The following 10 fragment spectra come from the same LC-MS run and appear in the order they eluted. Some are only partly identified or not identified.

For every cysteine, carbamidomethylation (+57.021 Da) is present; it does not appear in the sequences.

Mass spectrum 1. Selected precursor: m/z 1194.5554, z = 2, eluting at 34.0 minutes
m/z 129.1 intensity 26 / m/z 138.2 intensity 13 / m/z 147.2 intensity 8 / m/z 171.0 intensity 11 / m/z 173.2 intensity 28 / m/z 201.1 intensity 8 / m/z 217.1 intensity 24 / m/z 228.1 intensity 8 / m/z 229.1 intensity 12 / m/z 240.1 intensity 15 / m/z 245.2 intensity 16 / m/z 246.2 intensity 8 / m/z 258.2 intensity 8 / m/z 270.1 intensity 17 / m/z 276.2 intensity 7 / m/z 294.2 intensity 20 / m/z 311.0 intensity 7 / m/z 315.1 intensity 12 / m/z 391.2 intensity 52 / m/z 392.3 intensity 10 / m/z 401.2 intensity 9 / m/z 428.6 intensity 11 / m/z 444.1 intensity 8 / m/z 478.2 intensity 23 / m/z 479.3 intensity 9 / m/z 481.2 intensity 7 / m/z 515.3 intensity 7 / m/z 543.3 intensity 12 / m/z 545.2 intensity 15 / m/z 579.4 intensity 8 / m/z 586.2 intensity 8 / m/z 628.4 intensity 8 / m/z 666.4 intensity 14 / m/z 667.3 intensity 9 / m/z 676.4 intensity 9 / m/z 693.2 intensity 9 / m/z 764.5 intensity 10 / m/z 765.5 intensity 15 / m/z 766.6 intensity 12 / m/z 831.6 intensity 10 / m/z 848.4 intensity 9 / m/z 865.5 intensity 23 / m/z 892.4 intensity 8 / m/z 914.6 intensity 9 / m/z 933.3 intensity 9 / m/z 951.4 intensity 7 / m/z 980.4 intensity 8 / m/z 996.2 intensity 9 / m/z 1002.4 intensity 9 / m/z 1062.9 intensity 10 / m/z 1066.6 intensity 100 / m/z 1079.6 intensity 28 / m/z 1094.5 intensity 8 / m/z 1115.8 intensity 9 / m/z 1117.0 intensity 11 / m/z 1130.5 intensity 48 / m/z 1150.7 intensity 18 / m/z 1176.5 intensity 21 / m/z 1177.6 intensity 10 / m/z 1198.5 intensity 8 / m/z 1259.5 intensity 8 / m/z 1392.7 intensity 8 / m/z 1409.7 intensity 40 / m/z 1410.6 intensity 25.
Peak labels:
m/z 147.2: y1
m/z 294.2: y2
m/z 391.2: y3
m/z 478.2: y4
m/z 579.4: y5
m/z 764.5: y7
m/z 865.5: y8
m/z 980.4: y9
m/z 1198.5: y11
m/z 1409.7: y13
m/z 1150.7: y22^2
m/z 201.1: b2
m/z 129.1: y1-H2O
m/z 276.2: y2-H2O
m/z 676.4: y6-NH3
m/z 1392.7: y13-NH3
m/z 270.1: b3-H2O
m/z 515.3: b6-H2O
m/z 1259.5: b13-NH3
m/z 173.2: a2
m/z 848.4: y8-NH3 or b17^2
m/z 392.3: y3 13C
m/z 479.3: y4 13C
m/z 1410.6: y13 13C
Call: SISGTSTSEKPNSMDTANTSPFK via the M+1 peak, secure

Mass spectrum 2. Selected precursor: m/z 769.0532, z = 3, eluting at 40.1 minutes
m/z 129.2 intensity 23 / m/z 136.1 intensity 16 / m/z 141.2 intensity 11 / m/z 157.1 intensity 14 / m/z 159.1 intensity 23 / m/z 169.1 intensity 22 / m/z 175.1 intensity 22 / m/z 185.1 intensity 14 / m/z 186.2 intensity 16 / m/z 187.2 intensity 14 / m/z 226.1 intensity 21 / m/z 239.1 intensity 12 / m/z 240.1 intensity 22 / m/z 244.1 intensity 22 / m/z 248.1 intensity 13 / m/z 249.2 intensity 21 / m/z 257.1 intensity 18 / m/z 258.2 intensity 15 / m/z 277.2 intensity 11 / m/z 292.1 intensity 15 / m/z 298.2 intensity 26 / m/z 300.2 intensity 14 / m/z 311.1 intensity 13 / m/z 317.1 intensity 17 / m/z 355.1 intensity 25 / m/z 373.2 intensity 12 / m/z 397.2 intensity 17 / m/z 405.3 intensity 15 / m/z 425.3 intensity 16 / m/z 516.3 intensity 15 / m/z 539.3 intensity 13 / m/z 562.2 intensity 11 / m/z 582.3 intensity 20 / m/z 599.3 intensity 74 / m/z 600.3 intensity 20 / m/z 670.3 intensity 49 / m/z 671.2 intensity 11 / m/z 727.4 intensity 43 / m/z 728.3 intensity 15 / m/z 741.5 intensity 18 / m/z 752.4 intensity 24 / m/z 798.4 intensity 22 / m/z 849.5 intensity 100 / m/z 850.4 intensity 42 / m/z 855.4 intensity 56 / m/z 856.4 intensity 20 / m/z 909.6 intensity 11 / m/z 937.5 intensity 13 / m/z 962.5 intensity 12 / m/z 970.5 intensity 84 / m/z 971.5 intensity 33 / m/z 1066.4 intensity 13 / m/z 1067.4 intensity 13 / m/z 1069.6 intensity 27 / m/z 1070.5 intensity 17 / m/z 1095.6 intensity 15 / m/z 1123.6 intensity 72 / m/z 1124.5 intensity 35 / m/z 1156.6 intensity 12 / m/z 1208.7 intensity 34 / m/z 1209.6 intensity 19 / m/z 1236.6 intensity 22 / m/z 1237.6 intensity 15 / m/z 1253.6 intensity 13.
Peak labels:
m/z 175.1: y1
m/z 599.3: y7
m/z 300.2: y7^2
m/z 727.4: y9
m/z 798.4: y10
m/z 855.4: y11
m/z 970.5: y12
m/z 1069.6: y13
m/z 373.2: b3
m/z 937.5: b9
m/z 1123.6: b11
m/z 562.2: b11^2
m/z 1236.6: b12
m/z 157.1: y1-H2O
m/z 257.1: y2-NH3
m/z 582.3: y7-NH3
m/z 752.4: b7-NH3
m/z 849.5: b8-NH3
m/z 1095.6: a11
m/z 670.3: y8 or b6
m/z 909.6: y21-H2O^2 or a9
m/z 1066.4: b10 or b24^2
m/z 600.3: y7 13C
m/z 728.3: y9 13C
m/z 850.4: b8-NH3 13C
m/z 856.4: y11 13C
m/z 971.5: y12 13C
m/z 1070.5: y13 13C
m/z 1124.5: b11 13C
m/z 1237.6: b12 13C
Call: ESRPAEVPAEGLVN[Deamidated]GAGAPGGGGVR, uncertain

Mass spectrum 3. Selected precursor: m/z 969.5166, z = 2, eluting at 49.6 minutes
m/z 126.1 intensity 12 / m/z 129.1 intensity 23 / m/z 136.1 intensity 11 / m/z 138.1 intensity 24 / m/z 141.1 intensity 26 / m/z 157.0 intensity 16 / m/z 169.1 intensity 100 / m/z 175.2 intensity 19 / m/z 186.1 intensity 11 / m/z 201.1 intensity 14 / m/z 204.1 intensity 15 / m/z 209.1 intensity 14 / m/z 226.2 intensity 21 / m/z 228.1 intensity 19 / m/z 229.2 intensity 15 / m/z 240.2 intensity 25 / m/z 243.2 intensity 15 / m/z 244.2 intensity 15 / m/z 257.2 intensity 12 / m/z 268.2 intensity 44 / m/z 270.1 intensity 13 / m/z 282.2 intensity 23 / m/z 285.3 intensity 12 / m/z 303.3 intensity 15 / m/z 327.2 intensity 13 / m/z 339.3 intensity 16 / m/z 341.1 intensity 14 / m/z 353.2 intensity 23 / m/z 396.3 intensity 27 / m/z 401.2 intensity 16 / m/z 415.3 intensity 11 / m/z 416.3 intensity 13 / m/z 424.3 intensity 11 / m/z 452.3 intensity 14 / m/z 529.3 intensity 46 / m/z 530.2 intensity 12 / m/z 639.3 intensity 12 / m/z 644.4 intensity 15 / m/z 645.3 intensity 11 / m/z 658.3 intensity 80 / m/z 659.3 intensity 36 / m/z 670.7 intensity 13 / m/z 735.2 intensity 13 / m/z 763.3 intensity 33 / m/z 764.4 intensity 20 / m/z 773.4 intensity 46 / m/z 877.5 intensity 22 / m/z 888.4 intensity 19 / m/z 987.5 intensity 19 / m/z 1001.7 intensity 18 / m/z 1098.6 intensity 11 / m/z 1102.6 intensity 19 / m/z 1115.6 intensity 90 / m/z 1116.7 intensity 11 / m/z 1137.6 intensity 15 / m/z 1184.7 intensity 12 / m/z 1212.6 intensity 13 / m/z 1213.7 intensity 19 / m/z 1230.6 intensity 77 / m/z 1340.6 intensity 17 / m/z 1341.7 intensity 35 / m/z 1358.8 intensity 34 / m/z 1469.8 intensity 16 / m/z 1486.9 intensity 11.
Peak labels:
m/z 303.3: y2
m/z 416.3: y3
m/z 529.3: y4
m/z 644.4: y5
m/z 773.4: y6
m/z 888.4: y7
m/z 1001.7: y8
m/z 1115.6: y9
m/z 1230.6: y10
m/z 1358.8: y11
m/z 1486.9: y12
m/z 877.5: y15^2
m/z 282.2: b3
m/z 353.2: b4
m/z 452.3: b5
m/z 129.1: y1-H2O
m/z 285.3: y2-H2O
m/z 1098.6: y9-NH3
m/z 1212.6: y10-H2O
m/z 1340.6: y11-H2O
m/z 157.0: a2
m/z 424.3: a5
m/z 1137.6: a11
m/z 530.2: y4 13C
m/z 1116.7: y9 13C
Call: ALPAVQQN[Deamidated]NLDEDLIRK, favoured / ALPAVQQNN[Deamidated]LDEDLIRK, outside chance
The site of the modification is ambiguous.

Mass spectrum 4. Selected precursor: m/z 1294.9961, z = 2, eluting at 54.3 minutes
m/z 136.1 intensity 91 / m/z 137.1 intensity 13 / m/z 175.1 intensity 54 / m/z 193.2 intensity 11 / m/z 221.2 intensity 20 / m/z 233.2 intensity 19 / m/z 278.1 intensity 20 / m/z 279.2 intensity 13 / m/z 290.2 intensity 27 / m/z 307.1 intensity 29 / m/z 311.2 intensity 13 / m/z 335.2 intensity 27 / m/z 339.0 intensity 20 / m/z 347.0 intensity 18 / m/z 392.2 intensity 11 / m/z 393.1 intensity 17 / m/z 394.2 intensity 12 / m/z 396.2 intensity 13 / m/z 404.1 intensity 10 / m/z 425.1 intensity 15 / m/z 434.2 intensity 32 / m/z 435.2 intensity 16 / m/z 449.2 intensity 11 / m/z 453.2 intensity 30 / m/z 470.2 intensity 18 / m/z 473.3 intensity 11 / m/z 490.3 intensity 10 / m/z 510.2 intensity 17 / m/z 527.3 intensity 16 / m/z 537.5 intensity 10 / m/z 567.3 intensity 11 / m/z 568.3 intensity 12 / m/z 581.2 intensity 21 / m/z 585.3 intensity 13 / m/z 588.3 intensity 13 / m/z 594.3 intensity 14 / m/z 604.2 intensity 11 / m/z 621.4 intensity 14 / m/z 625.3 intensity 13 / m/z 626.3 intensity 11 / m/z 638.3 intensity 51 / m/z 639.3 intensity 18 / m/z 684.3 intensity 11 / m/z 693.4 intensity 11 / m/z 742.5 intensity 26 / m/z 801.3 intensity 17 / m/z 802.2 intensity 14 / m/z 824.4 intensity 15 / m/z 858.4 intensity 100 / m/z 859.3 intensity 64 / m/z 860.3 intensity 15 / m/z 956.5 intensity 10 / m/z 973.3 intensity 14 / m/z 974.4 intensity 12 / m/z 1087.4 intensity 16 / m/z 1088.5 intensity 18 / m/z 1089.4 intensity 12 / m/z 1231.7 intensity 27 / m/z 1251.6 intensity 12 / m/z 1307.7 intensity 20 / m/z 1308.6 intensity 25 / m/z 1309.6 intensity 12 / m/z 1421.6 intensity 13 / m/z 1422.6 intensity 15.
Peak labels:
m/z 175.1: y1
m/z 290.2: y2
m/z 434.2: y4
m/z 581.2: y5
m/z 638.3: y6
m/z 801.3: y7
m/z 858.4: y8
m/z 973.3: y9
m/z 1087.4: y10
m/z 1307.7: y12
m/z 1421.6: y13
m/z 221.2: b2
m/z 278.1: b3
m/z 335.2: b4
m/z 594.3: b7-H2O
m/z 193.2: a2
m/z 307.1: a4
m/z 470.2: a5
m/z 527.3: a6
m/z 639.3: y6 13C
m/z 859.3: y8 13C
Call: YGGGYGGYDDYNGYNDGYGFGSDR, secure

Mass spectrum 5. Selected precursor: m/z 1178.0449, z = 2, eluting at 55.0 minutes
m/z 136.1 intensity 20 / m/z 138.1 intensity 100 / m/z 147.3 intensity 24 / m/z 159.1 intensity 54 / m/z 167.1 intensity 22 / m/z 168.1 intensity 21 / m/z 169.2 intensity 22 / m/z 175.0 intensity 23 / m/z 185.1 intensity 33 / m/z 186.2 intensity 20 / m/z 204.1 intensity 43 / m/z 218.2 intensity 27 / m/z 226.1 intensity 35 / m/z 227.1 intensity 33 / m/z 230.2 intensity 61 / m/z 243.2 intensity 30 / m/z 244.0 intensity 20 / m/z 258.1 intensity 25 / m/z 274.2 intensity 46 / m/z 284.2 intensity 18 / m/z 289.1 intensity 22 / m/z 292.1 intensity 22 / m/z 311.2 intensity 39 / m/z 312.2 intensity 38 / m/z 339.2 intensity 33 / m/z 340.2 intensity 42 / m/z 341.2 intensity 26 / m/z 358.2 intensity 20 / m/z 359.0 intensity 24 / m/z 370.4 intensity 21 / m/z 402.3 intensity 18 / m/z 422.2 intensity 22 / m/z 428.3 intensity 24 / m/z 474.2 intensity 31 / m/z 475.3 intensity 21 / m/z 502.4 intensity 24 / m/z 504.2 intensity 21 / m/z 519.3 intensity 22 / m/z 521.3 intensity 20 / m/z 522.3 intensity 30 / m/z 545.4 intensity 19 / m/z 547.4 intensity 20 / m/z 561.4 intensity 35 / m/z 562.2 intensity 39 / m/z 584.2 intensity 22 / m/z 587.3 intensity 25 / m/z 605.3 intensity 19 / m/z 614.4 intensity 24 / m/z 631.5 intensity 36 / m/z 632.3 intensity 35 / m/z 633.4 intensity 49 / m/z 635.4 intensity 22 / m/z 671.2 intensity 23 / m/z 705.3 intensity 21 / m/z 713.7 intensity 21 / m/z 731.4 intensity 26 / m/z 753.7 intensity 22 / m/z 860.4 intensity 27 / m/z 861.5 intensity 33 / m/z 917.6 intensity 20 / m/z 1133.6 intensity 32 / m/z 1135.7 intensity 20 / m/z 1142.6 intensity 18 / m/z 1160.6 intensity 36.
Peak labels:
m/z 147.3: y1
m/z 218.2: y2
m/z 289.1: y3
m/z 402.3: y4
m/z 705.3: y7
m/z 1135.7: y11
m/z 159.1: b2
m/z 230.2: b3
m/z 587.3: b6
Call: SAALEDCALCQETLSSSELAAK via the M+1 peak, probable

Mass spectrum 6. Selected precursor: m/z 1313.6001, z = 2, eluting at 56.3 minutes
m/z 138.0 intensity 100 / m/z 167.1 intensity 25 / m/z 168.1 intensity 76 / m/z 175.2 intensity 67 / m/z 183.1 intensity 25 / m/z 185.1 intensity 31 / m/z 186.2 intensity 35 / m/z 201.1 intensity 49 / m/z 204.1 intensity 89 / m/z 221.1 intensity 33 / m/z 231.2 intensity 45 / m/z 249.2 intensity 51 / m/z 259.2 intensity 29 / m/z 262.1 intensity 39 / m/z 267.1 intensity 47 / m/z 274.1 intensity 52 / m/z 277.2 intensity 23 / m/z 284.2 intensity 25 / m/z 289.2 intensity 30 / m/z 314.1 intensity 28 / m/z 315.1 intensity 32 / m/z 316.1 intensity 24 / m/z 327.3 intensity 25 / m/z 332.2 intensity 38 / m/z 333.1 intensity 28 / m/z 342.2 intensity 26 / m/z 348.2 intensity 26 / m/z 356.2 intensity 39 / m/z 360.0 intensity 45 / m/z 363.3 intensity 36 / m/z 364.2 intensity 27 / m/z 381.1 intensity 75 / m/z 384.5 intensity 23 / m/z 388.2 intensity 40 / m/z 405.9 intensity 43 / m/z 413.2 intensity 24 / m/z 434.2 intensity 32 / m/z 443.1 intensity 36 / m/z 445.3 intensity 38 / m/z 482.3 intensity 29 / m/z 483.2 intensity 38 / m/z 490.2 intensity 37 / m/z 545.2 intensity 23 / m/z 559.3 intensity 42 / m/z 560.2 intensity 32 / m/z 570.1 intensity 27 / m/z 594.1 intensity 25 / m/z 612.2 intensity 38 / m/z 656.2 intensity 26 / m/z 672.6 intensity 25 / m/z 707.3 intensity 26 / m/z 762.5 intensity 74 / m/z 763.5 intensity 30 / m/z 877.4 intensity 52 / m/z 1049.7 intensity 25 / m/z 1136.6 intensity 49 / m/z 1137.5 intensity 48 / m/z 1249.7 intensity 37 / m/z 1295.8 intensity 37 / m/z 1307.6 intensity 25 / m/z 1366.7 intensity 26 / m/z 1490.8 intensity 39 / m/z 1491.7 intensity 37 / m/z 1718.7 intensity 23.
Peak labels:
m/z 175.2: y1
m/z 262.1: y2
m/z 434.2: y4
m/z 762.5: y7
m/z 877.4: y8
m/z 1049.7: y10
m/z 1136.6: y11
m/z 1490.8: y15
m/z 1718.7: y17
m/z 201.1: b2
m/z 707.3: b6
m/z 183.1: b2-H2O
m/z 284.2: b3-H2O
m/z 413.2: b4-H2O
m/z 274.1: a3
m/z 763.5: y7 13C
m/z 1491.7: y15 13C
Call: VTTEEFEAPMPSAVSGDDSQLTASR via the M+1 peak, secure

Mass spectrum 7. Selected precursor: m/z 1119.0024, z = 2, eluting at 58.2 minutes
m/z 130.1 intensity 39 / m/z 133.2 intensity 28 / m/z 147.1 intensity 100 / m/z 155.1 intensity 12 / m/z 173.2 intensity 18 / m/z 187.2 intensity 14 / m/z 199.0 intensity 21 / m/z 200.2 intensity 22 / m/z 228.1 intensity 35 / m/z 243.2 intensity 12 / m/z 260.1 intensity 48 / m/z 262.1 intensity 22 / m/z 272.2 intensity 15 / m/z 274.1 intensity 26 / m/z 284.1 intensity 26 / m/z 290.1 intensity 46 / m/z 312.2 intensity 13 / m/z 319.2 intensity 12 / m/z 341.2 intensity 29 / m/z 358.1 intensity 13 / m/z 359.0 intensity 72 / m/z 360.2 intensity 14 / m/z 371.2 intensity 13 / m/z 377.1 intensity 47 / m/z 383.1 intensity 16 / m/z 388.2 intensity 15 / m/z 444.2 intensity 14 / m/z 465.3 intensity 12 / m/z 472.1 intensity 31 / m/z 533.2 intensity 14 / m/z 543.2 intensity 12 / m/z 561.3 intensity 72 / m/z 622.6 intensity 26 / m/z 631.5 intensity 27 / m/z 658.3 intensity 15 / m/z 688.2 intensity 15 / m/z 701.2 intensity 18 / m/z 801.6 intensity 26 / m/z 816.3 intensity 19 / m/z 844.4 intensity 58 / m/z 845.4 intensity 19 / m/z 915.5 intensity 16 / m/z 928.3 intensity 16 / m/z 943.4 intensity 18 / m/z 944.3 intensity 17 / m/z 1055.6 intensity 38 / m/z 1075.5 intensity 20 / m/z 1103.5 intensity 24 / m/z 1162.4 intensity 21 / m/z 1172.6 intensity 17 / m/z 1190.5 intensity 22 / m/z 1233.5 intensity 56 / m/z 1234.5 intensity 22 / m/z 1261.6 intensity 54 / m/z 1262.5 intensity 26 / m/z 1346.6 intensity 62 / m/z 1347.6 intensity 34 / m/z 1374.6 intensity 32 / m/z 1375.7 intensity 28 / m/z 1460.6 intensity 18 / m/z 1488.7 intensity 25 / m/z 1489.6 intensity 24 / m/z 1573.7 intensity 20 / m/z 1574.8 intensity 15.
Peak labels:
m/z 147.1: y1
m/z 260.1: y2
m/z 187.2: b2
m/z 561.3: b5
m/z 658.3: b6
m/z 844.4: b8
m/z 943.4: b9
m/z 1103.5: b10
m/z 1190.5: b11
m/z 1261.6: b12
m/z 631.5: b12^2
m/z 1374.6: b13
m/z 1488.7: b14
m/z 801.6: b15^2
m/z 130.1: y1-NH3
m/z 243.2: y2-NH3
m/z 388.2: b4-NH3
m/z 543.2: b5-H2O
m/z 290.1: a3
m/z 377.1: a4
m/z 533.2: a5
m/z 816.3: a8
m/z 1075.5: a10
m/z 845.4: b8 13C
m/z 1262.5: b12 13C
m/z 1489.6: b14 13C
Call: GEMSRPGEVCSALNLCESLQ, secure

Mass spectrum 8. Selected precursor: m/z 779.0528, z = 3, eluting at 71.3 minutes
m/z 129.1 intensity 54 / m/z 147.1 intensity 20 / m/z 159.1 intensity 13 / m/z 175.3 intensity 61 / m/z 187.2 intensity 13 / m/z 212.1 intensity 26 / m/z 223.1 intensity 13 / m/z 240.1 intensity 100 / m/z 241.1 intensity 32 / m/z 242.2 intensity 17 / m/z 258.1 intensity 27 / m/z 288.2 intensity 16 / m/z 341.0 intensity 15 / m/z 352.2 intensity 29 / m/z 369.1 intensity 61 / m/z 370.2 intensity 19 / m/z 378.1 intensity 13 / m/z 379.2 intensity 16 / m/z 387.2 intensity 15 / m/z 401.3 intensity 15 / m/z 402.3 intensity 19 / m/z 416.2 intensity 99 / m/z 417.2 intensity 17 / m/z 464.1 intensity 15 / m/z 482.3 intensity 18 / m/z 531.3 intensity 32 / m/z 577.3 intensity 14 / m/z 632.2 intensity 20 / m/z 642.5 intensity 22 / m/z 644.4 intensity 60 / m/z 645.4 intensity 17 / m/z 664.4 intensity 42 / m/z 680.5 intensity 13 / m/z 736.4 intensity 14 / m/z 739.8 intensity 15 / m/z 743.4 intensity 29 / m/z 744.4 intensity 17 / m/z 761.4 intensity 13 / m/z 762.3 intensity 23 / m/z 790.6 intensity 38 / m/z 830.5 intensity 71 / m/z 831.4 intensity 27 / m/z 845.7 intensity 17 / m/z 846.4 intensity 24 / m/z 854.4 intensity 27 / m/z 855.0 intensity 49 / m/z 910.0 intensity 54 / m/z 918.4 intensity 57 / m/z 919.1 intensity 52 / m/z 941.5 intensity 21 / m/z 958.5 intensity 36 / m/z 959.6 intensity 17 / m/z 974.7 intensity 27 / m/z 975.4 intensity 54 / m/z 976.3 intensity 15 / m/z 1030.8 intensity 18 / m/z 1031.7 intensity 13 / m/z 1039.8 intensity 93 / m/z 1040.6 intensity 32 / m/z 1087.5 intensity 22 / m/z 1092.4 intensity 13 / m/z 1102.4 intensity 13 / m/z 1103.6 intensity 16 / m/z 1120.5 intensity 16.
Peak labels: none made
Call: no peptide assigned

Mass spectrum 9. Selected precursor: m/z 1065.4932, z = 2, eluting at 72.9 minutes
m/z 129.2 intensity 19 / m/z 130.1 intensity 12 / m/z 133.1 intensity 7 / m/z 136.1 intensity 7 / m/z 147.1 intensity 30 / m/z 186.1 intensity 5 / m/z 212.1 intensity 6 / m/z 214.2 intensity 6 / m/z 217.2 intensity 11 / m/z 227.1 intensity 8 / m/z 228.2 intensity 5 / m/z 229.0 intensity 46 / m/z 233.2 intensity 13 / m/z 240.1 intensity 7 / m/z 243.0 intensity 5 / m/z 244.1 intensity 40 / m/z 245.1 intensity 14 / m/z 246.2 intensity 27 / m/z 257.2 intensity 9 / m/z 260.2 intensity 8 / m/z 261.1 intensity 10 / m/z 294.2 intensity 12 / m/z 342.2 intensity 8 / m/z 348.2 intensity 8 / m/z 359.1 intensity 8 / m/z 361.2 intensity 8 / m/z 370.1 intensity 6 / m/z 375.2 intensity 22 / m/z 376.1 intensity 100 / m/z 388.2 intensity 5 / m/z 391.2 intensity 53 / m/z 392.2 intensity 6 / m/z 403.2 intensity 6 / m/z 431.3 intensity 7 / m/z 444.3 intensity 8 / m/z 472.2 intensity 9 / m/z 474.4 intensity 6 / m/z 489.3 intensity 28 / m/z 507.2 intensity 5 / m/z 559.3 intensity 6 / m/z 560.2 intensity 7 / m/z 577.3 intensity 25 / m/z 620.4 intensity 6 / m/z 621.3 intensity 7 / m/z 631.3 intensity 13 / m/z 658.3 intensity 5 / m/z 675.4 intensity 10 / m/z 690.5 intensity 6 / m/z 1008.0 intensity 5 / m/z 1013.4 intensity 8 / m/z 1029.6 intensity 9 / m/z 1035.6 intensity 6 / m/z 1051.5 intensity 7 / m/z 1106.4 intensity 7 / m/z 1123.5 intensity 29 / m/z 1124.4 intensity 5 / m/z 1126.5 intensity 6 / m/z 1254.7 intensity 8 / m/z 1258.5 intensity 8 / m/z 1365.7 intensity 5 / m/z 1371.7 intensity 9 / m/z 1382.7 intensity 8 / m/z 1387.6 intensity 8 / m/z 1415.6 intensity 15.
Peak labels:
m/z 147.1: y1
m/z 246.2: y2
m/z 361.2: y3
m/z 474.4: y4
m/z 1371.7: y11
m/z 1008.0: y16^2
m/z 244.1: b2
m/z 375.2: b3
m/z 631.3: b5
m/z 1123.5: b9
m/z 1415.6: b11
m/z 1126.5: y9-H2O
m/z 227.1: b2-NH3
m/z 1106.4: b9-NH3
m/z 1387.6: a11
m/z 1258.5: y10 or a10
m/z 136.1: Imm-Y
m/z 1124.4: b9 13C
Call: DQMQQQLNDYEQLLDVK, carrying a sodium ion in place of a proton (+21.982 Da) at an undetermined site, probable

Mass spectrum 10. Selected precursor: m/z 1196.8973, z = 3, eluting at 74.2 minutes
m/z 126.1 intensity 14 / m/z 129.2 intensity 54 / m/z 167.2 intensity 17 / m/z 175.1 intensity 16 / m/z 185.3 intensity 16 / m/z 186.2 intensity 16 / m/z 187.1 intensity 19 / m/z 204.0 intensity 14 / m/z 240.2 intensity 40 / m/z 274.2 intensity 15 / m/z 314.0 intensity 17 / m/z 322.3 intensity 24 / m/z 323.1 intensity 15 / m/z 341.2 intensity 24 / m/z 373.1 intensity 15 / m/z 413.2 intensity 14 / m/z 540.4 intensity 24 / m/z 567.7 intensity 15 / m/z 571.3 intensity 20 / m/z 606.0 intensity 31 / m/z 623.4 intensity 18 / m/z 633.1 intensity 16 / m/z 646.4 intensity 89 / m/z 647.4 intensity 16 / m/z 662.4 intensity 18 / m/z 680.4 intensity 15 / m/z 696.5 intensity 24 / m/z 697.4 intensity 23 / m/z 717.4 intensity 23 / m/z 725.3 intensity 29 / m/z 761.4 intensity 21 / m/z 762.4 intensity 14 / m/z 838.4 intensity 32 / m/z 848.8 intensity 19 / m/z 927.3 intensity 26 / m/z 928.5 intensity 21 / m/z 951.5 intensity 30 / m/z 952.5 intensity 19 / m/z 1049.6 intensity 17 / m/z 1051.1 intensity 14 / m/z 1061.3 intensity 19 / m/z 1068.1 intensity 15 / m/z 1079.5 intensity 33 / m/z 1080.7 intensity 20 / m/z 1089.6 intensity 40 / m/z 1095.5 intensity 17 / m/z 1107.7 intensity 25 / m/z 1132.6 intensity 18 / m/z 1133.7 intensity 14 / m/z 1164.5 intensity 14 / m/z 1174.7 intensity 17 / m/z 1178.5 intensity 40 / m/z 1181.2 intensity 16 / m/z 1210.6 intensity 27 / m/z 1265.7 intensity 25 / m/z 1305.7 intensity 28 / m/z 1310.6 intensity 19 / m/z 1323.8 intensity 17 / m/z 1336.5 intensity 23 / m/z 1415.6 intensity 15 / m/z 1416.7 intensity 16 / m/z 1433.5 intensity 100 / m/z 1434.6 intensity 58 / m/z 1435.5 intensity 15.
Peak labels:
m/z 274.2: y4^2
m/z 646.4: y5
m/z 761.4: y6
m/z 1178.5: y10
m/z 1265.7: y11
m/z 1336.5: y12
m/z 1433.5: y13
m/z 717.4: y13^2
m/z 725.3: b6
m/z 838.4: b7
m/z 951.5: b8
m/z 1079.5: b9
m/z 540.4: b9^2
m/z 1210.6: b10
m/z 606.0: b10^2
m/z 1323.8: b11
m/z 662.4: b11^2
m/z 129.2: y1-H2O
m/z 373.1: y3-H2O
m/z 1415.6: y13-H2O
m/z 571.3: b5-NH3
m/z 1305.7: b11-H2O
m/z 187.1: a2
m/z 647.4: y5 13C
m/z 952.5: b8 13C
m/z 1080.7: b9 13C
m/z 1434.6: y13 13C
Call: DVMQNHLLQMLCLVAMEKPASTNSDDVRDEK via the M+1 peak, favoured

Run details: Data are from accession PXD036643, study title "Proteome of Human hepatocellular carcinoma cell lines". Sample origin: Homo sapiens. Conditions of this sample: run type: fraction series; strain: HCCLM3; material: cultured cells; health: hepatocellular carcinoma; medium: DMEM with 10% fetal bovine serum; extract: whole-cell lysate tryptic peptides, high-pH reversed-phase fractionated; fraction: 3. Digestion protease: trypsin. The fragmentation method was HCD, and the measurements were made on Q Exactive HF. Fragments were measured at unit resolution, so match them within 0.5 m/z.